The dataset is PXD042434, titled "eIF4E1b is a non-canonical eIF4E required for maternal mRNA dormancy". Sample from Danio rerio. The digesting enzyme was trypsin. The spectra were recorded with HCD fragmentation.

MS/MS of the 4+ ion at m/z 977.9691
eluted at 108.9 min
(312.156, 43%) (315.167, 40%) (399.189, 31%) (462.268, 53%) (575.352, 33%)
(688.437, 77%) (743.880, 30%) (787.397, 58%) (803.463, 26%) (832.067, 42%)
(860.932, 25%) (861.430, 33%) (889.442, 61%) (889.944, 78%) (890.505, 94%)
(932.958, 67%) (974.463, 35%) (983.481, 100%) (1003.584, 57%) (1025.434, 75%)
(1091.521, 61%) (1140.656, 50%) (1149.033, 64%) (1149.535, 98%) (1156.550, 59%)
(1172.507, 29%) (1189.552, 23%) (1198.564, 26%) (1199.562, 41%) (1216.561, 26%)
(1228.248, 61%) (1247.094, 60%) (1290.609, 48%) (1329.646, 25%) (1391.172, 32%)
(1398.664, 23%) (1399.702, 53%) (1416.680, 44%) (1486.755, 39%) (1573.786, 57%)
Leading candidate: LNSQSFLDSHSISPVDSETSGFSSGSDHLSDLLSSLR
How sure: secure
Modifications: none
Formula: C165H258N46O64
Calculated mass: 3907.8348 Da
Mass error: +3.2 ppm
Bonds covered: 19 of 36
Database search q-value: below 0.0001
Residues the ladder does not order: L1-S3, Q4-S11, S17-E18, S24-H28, S34-R37
Marked peaks: 462.268 y4, 575.352 y5, 688.437 y6, 803.463 y7, 890.505 y8, 1003.584 y9, 1486.755 y14, 743.880 y14^2+, 1573.786 y15, 787.397 y15^2+, 860.932 y16^2+, 889.442 y17^2+, 932.958 y18^2+, 983.481 y19^2+, 1091.521 y21^2+, 1149.033 y22^2+, 1198.564 y23^2+, 1247.094 y24^2+, 1290.609 y25^2+, 315.167 b3, 1216.561 b11, 1329.646 b12, 1416.680 b13, 1189.552 y23-18^2+, 974.463 b9-18, 1398.664 b13-18, 312.156 internal-PVD, 399.189 internal-SPVD, 861.430 y16^2+ M+1, 889.944 y17^2+ M+1, 1149.535 y22^2+ M+1